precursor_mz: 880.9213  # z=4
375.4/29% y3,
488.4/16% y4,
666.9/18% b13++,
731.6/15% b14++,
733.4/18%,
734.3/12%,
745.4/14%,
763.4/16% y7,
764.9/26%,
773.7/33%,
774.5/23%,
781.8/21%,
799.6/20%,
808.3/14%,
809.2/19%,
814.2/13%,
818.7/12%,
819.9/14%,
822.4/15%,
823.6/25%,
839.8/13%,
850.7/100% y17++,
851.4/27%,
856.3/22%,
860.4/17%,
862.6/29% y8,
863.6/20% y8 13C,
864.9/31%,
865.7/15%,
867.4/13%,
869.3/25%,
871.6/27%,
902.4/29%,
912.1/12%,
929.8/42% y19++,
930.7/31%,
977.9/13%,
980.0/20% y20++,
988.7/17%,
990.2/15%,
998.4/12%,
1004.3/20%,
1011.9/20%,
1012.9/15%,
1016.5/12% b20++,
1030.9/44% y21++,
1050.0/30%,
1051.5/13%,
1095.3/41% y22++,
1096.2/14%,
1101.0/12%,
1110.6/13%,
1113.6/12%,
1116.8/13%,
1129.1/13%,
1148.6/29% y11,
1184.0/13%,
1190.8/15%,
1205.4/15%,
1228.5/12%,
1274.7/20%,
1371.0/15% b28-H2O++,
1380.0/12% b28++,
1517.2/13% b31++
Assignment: TAGHPEYGYADGIETTTGPLGQGVTNAVGM[+15.9949]AIAER
Conf.: 90%
Formula: C150H234N42O54S
Precursor error: -0.4 ppm
Explained intensity: 36%
Cleavages seen: 11 of 34
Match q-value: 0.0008
Neutral mass: 3519.656 Da
Stretches of unproven order: T1-I13, T17-G18, P19-L20, G21-V24, T25-A27, G29-A31, A33-R35

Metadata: Species listed for the study: Bathymodiolus thermophilus and Bathymodiolus azoricus. The sample: material: gill tissue. Cleaved with trypsin. MS2 resolution: low (0.5 m/z tolerance).